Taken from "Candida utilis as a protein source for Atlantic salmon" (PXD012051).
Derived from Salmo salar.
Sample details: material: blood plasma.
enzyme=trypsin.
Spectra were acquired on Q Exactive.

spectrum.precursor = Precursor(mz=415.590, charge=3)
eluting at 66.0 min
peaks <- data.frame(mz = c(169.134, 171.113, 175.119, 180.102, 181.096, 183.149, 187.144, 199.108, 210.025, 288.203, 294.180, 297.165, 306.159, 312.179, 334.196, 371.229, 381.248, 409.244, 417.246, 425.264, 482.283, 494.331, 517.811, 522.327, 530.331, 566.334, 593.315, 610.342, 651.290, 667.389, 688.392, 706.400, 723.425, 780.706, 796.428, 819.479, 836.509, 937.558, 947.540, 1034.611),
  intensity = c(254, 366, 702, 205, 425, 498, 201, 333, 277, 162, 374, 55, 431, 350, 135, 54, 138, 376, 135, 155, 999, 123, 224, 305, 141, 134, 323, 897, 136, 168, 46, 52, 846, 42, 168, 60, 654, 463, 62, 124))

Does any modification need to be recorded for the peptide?
No.

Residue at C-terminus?
R (arginine).

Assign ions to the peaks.
175.119 y1 +R
312.179 y2 +H
425.264 y3 +L
482.283 y4 +G
610.342 y5 +Q
723.425 y6 +L
836.509 y7 +L
937.558 y8 +T
1034.611 y9 +P
517.811 y9++
566.334 y10++ +P
409.244 b4
522.327 b5 +L
593.315 y5-NH3
297.165 y5-NH3++
706.400 y6-NH3
819.479 y7-NH3
183.149 a2
381.248 a4
494.331 a5
171.113 internal-GL
181.096 internal-PT-H2O
199.108 internal-PT

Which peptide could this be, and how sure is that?
LPPTLLQGLHR (fairly high)